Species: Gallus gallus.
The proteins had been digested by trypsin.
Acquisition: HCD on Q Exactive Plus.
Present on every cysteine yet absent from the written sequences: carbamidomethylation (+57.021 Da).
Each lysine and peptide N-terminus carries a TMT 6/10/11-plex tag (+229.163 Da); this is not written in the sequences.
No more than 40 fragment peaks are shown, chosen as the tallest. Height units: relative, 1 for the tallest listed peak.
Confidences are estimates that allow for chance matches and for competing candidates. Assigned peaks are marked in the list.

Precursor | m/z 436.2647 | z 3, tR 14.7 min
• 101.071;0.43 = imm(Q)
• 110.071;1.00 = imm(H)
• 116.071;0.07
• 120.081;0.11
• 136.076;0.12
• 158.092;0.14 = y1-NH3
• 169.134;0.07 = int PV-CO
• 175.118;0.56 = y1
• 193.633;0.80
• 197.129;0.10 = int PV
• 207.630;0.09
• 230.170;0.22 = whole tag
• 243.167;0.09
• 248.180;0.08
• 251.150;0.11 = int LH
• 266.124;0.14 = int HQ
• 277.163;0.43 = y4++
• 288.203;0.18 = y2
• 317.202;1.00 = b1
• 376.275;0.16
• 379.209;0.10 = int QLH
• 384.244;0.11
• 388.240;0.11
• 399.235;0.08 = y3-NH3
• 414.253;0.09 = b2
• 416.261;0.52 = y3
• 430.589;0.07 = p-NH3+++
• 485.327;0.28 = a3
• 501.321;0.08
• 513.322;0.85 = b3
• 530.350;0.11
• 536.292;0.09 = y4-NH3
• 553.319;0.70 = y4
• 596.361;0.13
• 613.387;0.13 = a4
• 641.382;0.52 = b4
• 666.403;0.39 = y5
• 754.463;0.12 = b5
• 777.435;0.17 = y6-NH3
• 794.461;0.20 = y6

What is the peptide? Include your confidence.
SPVQLHQLR
Certainty: firm
Also possible: none

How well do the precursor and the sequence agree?
Error in ppm: +0.2 (calculated m/z 436.2646).

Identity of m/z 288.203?
The ion y2 accounts for m/z 288.203: the last 2 residues (LR), charge 1+.

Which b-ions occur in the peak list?
b1, b2, b3, b4 and b5.

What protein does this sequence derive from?
BRM protein (brm, Q90755), residues 173 to 181; the same sequence is also encoded elsewhere (other genes: 1).